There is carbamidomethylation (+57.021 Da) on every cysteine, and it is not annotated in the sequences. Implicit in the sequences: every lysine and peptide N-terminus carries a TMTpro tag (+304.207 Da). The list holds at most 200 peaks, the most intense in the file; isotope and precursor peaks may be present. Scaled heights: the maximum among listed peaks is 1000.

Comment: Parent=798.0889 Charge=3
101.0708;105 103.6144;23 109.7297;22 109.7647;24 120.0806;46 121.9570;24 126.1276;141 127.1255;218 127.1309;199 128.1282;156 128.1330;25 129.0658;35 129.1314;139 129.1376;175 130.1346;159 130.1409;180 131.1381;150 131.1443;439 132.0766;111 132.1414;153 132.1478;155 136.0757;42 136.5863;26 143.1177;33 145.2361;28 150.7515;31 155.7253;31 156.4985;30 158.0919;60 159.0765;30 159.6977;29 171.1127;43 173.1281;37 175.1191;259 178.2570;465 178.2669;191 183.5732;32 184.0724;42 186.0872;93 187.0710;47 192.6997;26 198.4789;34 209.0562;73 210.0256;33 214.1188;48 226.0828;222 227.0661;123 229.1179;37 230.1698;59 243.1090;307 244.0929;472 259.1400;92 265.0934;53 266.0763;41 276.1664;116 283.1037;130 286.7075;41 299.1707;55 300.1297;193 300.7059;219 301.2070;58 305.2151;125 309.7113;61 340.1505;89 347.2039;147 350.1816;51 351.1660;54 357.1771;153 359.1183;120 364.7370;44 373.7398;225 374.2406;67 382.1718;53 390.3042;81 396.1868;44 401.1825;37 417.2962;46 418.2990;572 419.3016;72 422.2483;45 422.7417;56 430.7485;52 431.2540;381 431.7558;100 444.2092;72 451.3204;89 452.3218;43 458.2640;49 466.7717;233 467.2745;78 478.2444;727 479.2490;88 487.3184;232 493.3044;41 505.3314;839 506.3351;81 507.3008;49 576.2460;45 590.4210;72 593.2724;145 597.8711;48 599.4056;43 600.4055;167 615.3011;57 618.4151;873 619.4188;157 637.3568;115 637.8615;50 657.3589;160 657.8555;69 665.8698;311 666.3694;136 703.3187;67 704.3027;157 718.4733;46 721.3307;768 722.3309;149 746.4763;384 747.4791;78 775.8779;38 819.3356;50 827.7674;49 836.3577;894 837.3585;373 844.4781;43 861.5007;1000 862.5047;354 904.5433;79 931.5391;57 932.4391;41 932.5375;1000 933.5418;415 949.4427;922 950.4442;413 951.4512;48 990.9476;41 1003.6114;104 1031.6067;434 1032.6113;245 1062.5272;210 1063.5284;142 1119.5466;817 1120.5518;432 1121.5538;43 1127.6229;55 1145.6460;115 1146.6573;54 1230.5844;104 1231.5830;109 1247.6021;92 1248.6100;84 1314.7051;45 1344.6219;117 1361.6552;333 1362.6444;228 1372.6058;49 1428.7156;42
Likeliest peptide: LSLQDAVNQGLIDQDMATR [99%]
Molecular formula: C94[13C]7H171N27[15N]2O35S
Calculated monoisotopic mass: 2391.2389 Da
Error: +2.5 ppm
Explained intensity: 77%
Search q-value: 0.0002
Measured neutral mass: 2391.245 Da
Peak labels:
  101.0708 Imm-Q
  126.1276 reporter
  127.1255 reporter
  127.1309 reporter
  128.1282 reporter
  128.1330 reporter
  129.1314 reporter
  129.1376 reporter
  130.1346 reporter
  130.1409 reporter
  131.1381 reporter
  131.1443 reporter
  132.1414 reporter
  132.1478 reporter
  143.1177 int. AV-CO
  158.0919 y1-NH3
  159.0765 int. DA-CO
  171.1127 int. AV
  175.1191 y1
  186.0872 int. QG
  187.0710 int. DA
  214.1188 int. VN
  229.1179 int. ID
  243.1090 int. NQ
  244.0929 int. QD
  259.1400 y2-NH3
  276.1664 y2
  299.1707 int. QGL
  300.1297 int. NQG
  305.2151 intact tag
  347.2039 y3
  357.1771 int. LQD
  359.1183 int. DQD
  390.3042 a1
  418.2990 b1
  419.3016 b1 M+1
  444.2092 int. SLQD
  478.2444 y4
  479.2490 y4 M+1
  487.3184 b2-H2O
  505.3314 b2
  506.3351 b2 M+1
  576.2460 y5-NH3
  590.4210 a3
  593.2724 y5
  600.4055 b3-H2O
  615.3011 y11-H2O(2+)
  618.4151 b3
  619.4188 b3 M+1
  703.3187 y6-H2O
  704.3027 y6-NH3
  721.3307 y6
  722.3309 y6 M+1
  746.4763 b4
  747.4791 b4 M+1
  819.3356 y7-NH3
  836.3577 y7
  837.3585 y7 M+1
  844.4781 b5-NH3
  861.5007 b5
  862.5047 b5 M+1
  904.5433 a6
  932.5375 b6
  933.5418 b6 M+1
  949.4427 y8
  950.4442 y8 M+1
  951.4512 y8 M+2
  1003.6114 a7
  1031.6067 b7
  1032.6113 b7 M+1
  1062.5272 y9
  1063.5284 y9 M+1
  1119.5466 y10
  1120.5518 y10 M+1
  1121.5538 y10 M+2
  1145.6460 b8
  1146.6573 b8 M+1
  1230.5844 y11-NH3
  1231.5830 y11-NH3 M+1
  1247.6021 y11
  1248.6100 y11 M+1
  1344.6219 y12-NH3
  1361.6552 y12

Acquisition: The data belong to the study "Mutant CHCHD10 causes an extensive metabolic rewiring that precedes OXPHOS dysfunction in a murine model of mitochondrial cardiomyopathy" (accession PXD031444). The biological material was derived from Mus musculus. The protein sample was treated with trypsin for digestion. Measured on Orbitrap Fusion Lumos (HCD).